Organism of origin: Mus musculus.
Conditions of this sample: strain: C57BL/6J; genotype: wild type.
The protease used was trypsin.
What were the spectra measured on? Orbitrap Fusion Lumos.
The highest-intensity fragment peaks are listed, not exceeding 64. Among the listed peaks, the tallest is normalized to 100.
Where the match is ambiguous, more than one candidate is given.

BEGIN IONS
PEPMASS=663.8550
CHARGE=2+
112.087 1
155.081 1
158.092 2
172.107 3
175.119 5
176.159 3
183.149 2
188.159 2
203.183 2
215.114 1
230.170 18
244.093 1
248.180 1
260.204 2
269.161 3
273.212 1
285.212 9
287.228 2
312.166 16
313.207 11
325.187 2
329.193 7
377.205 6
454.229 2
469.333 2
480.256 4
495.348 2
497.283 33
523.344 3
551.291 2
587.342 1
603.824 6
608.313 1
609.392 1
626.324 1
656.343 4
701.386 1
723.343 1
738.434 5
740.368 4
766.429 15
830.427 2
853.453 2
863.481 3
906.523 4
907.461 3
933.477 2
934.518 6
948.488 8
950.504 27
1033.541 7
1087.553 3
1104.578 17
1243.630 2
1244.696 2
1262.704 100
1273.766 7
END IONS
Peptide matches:
1) (+229.16)-M(+15.99)PINEPAPGR, probability 99%
Modified residues: a TMT 6/10/11-plex tag on the N-terminus and oxidation on M1
Elemental formula: C54[13C]4H96N15[15N]O17S
Precursor mass error: -0.8 ppm
Explained intensity: 43%
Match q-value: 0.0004
Organism: Mus musculus
Annotated peaks:
497.283 → y5
950.504 → y9
230.170 → cleaved tag
312.166 → y3-NH3
766.429 → b5-CH4SO
329.193 → y3
934.518 → b7-CH4SO
377.205 → b1
175.119 → y1
740.368 → y7
480.256 → y5-NH3
523.344 → b3-CH4SO
863.481 → b6-CH4SO
454.229 → int. PINE
830.427 → b5
325.187 → int. PIN
158.092 → y1-NH3
933.477 → y9-NH3
853.453 → y8
215.114 → y2-NH3
608.313 → y6-H2O
626.324 → y6
587.342 → b3
112.087 → R-NH3 immonium
701.386 → b4
723.343 → y7-NH3